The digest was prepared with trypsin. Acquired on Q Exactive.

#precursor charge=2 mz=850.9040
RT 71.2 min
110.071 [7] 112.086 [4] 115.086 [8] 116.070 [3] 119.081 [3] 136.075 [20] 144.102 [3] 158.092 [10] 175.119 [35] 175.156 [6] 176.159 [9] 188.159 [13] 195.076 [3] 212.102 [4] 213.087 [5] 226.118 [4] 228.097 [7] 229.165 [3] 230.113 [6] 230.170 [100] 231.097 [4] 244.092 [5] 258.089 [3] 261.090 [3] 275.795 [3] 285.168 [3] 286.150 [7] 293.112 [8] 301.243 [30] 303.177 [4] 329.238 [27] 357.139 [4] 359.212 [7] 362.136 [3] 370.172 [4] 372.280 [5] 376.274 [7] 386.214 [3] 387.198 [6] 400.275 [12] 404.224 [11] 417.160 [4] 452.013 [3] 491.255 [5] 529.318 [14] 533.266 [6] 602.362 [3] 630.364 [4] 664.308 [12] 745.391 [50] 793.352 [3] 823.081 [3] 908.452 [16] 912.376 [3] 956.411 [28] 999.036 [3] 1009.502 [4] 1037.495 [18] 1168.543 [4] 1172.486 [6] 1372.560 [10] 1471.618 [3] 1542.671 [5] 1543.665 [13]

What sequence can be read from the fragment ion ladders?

Neutral mass 1699.793 Da (precursor m/z 850.9040, 2+).

For the y series, read from the C-terminus and start from water plus a proton (19.018):
y1 175.119: +156.101 = R
y2 303.177: +128.058 = Q
y3 404.224: +101.047 = T
y4 533.266: +129.042 = E
y5 664.308: +131.042 = M
y6 793.352: +129.044 = E
y7 956.411: +163.059 = Y
y9 1172.486: +216.075 = a gap that may be D + T, or E + S (this step gives no order)
y11 1372.560: +200.074 = a gap that may be A + E (this step gives no order)
From: last y ion; to: whole peptide (MH+); difference: 328.24 = V with the terminal +229.16

b ladder, read from the N-terminal end, beginning with a proton (1.007):
b1 329.238: +328.231 = V with the terminal +229.16
b2 400.275: +71.037 = A
b3 529.318: +129.043 = E
b4 630.364: +101.046 = T
b5 745.391: +115.027 = D
b6 908.452: +163.061 = Y
b7 1037.495: +129.043 = E
b8 1168.543: +131.048 = M

The peptide [TMT6plex]-VAETDYEMETQR is the match, with a theoretical mass of 1699.793 Da.

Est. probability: 99%
Fragment annotation: imm R-NH3 112.086, imm Y 136.075, y1-NH3 158.092, y1 175.119, TQ-H2O internal 212.102, ET-H2O internal 213.087, TQ internal 230.113, intact tag 230.170, ET internal 231.097, EM internal 261.090, y2-H2O 285.168, y2-NH3 286.150, YE internal 293.112, a1 301.243, y2 303.177, b1 329.238, MET internal 362.136, a2 372.280, y3-H2O 386.214, y3-NH3 387.198, b2 400.275, y3 404.224, AETD internal 417.160, b3 529.318, y4 533.266, b4 630.364, y5 664.308, b5 745.391, y6 793.352, b6 908.452, y7 956.411, a7 1009.502, b7 1037.495, b8 1168.543, y9 1172.486, y11 1372.560